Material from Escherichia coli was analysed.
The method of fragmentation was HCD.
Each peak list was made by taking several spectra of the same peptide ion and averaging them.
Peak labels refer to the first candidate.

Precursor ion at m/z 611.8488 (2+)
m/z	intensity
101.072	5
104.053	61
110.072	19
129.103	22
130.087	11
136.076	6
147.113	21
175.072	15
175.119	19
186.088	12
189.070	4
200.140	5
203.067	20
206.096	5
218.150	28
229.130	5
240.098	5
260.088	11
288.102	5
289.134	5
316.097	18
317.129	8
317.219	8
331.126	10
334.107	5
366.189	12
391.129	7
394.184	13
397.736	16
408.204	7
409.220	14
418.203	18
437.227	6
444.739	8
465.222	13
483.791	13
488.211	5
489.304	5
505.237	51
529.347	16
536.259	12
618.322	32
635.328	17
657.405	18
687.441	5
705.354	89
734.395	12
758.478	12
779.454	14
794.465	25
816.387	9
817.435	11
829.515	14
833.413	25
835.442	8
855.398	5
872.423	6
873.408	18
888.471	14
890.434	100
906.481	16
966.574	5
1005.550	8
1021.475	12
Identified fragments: 147.113 -> y1 +K; 218.150 -> y2 +A; 317.219 -> y3 +V; 489.304 -> y5 +TA; 687.441 -> y7 +VV; 758.478 -> y8 +A; 829.515 -> y9 +A; 966.574 -> y10 +H; 483.791 -> y10²⁺; 186.088 -> b3 +AGG; 394.184 -> b5 +AH; 465.222 -> b6 +A; 536.259 -> b7 +A; 635.328 -> b8 +V; 734.395 -> b9 +V; 835.442 -> b10 +T; 906.481 -> b11 +A; 1005.550 -> b12 +V; 129.103 -> y1-H2O; 130.087 -> y1-NH3; 200.140 -> y2-H2O; 817.435 -> b10-H2O; 409.220 -> b10-H2O²⁺; 888.471 -> b11-H2O; 444.739 -> b11-H2O²⁺; 101.072 -> a2; 366.189 -> a5; 437.227 -> a6; 110.072 -> imm H
Match: AGGAHAAVVTAVAK
Match probability: 99%
Mods: none
Chemical formula: C53H91N17O16
Theoretical neutral mass: 1221.6830 Da
Intensity explained: 34%
Backbone bonds with an ion: 11 of 13